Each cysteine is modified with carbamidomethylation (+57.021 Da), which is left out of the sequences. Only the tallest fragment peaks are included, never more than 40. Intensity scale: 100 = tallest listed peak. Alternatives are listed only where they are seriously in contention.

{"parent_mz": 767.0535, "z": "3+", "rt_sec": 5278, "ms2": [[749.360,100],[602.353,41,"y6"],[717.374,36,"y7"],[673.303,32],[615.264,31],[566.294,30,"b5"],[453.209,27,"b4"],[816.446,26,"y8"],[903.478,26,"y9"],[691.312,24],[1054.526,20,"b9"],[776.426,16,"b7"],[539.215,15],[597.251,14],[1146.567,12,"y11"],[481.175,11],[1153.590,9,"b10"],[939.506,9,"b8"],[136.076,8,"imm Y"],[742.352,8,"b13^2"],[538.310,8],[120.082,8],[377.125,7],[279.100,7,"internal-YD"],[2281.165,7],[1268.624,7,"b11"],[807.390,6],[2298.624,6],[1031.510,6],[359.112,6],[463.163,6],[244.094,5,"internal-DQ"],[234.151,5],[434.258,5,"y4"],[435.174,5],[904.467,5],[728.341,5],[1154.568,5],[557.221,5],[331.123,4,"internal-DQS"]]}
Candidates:
1) DSIHIPIYDVDQSVDPASLSK - near certain, 99%
Modified residues: none
Monoisotopic mass: 2298.1380 Da
Error: +0.3 ppm
Share of listed intensity explained: 49%
Neutral mass: 2298.139 Da
Residues whose order the peaks leave open: D1-H4, P6-I7, P16-A17, S18-K21

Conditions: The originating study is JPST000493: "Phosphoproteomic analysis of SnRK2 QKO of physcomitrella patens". Conditions of this sample: organism: Physcomitrella patens. Protein digestion was performed with trypsin. Spectra from TripleTOF 5600.